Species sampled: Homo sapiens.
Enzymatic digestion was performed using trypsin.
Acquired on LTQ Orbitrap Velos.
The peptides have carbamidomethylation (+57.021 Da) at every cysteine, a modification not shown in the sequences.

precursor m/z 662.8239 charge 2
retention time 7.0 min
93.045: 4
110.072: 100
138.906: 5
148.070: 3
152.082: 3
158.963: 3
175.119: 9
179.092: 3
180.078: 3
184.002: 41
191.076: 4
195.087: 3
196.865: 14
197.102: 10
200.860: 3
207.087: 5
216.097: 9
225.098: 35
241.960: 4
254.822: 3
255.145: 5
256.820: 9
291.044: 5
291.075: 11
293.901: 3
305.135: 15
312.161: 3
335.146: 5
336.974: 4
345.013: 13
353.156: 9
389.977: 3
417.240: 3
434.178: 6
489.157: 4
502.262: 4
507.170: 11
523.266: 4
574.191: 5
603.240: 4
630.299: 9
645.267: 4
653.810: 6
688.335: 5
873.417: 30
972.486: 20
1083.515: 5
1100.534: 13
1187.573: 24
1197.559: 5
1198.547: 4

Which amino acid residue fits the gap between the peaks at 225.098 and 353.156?
A gap of 128.058 fits glutamine (Q), residue mass 128.059.

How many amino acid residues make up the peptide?
13 residues in total.

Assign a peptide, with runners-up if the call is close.
HSQVGQGQSSGPR (prob. 99%)

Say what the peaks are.
175.12 -> y1; 688.34 -> y7; 873.42 -> y9; 972.49 -> y10; 1100.53 -> y11; 1187.57 -> y12; 225.10 -> b2; 353.16 -> b3; 255.15 -> y2-NH3; 1083.52 -> y11-NH3; 207.09 -> b2-H2O; 335.15 -> b3-H2O; 197.10 -> a2; 653.81 -> precursor-H2O^2+; 216.10 -> int SQ; 110.07 -> imm. H

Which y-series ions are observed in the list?
y1, y7, y9, y10, y11 and y12.

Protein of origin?
Filaggrin (FLG, P20930), residues 600 to 612.

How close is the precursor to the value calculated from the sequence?
The theoretical value, m/z 662.8213, yields a relative error of +4.0 ppm.